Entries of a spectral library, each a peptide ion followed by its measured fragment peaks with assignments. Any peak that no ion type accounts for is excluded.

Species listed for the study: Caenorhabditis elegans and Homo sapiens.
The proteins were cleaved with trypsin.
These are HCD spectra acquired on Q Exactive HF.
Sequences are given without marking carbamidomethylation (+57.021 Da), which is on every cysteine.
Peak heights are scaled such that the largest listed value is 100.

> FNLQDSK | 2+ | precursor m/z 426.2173
84.045 [1.23%] = immonium Q-NH3
84.081 [6.40%] = immonium K-NH3
86.097 [9.08%] = immonium L/I
88.040 [1.21%] = immonium D
101.072 [1.66%] = immonium Q
101.108 [1.33%] = immonium K
120.081 [100.00%] = immonium F
129.103 [9.70%] = y1-H2O
130.087 [2.85%] = y1-NH3
147.113 [7.15%] = y1
200.140 [3.62%] = internal NL-CO
216.135 [3.02%] = y2-H2O
217.120 [1.02%] = y2-NH3
228.135 [2.67%] = internal NL
234.123 [2.28%] = a2
234.145 [20.81%] = y2
242.150 [2.80%] = internal LQ
244.094 [2.09%] = internal QD
245.092 [6.76%] = b2-NH3
262.119 [12.24%] = b2
331.163 [1.82%] = y3-H2O
349.172 [10.83%] = y3
357.178 [2.28%] = internal LQD
375.204 [2.71%] = b3
459.221 [3.58%] = y4-H2O
460.205 [4.70%] = y4-NH3
477.230 [4.89%] = y4
590.315 [9.52%] = y5
687.332 [6.53%] = y6-NH3
704.358 [6.80%] = y6
Conf.: high

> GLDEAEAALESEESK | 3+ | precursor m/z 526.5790
129.102 [74.90%] = y1-H2O
130.087 [36.91%] = y1-NH3
143.118 [100.00%] = a2
147.113 [61.52%] = y1
171.113 [33.94%] = b2
173.093 [11.34%] = y3-H2O²⁺
216.136 [18.01%] = y2-H2O
234.145 [42.72%] = y2
272.125 [12.74%] = internal AEA
286.141 [11.04%] = b3
316.115 [26.17%] = internal DEA
345.178 [18.70%] = y3-H2O
346.127 [11.91%] = internal ESE
363.188 [15.09%] = y3
579.260 [52.49%] = y5
690.292 [19.75%] = y6-H2O
708.304 [39.75%] = y6
821.390 [20.84%] = y7
892.424 [12.37%] = y8
963.462 [9.27%] = y9
Conf.: high

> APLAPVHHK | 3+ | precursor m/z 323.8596
70.066 [62.26%] = immonium P
72.081 [100.00%] = immonium V
74.061 [6.03%] = y1²⁺
84.081 [25.05%] = immonium K-NH3
86.097 [38.89%] = immonium L/I
110.072 [38.26%] = immonium H
129.103 [32.54%] = y1-H2O
130.087 [14.16%] = y1-NH3
141.102 [14.39%] = a2
147.113 [26.27%] = y1
169.097 [9.06%] = b2
266.160 [9.43%] = y2-H2O
282.180 [6.73%] = b3
284.172 [6.66%] = y2
300.178 [14.75%] = y8³⁺
309.180 [23.78%] = y5²⁺
421.231 [8.83%] = y3
617.352 [10.72%] = y5
Conf.: high